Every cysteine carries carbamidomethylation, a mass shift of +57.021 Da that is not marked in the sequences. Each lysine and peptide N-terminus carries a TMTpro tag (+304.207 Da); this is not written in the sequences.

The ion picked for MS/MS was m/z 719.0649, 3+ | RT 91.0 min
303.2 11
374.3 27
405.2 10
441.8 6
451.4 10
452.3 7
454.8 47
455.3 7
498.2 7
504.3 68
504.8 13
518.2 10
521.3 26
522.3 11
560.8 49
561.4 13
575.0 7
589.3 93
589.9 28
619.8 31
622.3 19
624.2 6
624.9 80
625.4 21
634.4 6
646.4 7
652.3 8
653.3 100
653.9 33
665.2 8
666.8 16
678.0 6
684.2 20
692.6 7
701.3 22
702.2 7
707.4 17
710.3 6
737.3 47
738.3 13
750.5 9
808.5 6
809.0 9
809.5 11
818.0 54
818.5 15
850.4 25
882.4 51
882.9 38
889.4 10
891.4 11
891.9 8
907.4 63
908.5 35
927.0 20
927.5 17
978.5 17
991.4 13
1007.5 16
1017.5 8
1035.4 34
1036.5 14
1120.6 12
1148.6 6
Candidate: GVGQYVVLGAGLDTFAQR - very high, 99%
Elemental formula: C91[13C]7H156N24[15N]2O28
Calculated mass: 2154.1758 Da
Bonds covered: 13 of 17
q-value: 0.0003
Organism: Streptomyces formicae
Precursor neutral mass: 2154.173 Da
Explained peaks: 303.2 y2+, 374.3 y3+, 504.3 y4-NH3+ or b7++, 518.2 b3+ or y10++, 521.3 y4+, 522.3 y4+ iso1, 575.0 y11++, 589.3 b9++, 622.3 y5+, 624.2 y12++, 646.4 b4+, 653.3 b11++, 737.3 y6+, 738.3 y6+ iso1, 809.0 b14-H2O++, 809.5 b5+, 818.0 b14++, 850.4 y7+, 882.4 b15-H2O++, 889.4 y8-H2O+, 891.4 b15++ or b6-NH3+, 907.4 y8+, 927.0 b16++, 978.5 y9+, 1007.5 b7+, 1017.5 y10-H2O+, 1035.4 y10+, 1036.5 y10+ iso1, 1120.6 b8+, 1148.6 y11+

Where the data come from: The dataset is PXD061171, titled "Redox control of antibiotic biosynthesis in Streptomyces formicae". Origin (species): Streptomyces formicae. enzyme=trypsin. These are CID spectra acquired on Orbitrap Eclipse. Fragments were measured at unit resolution, so match them within 0.5 m/z.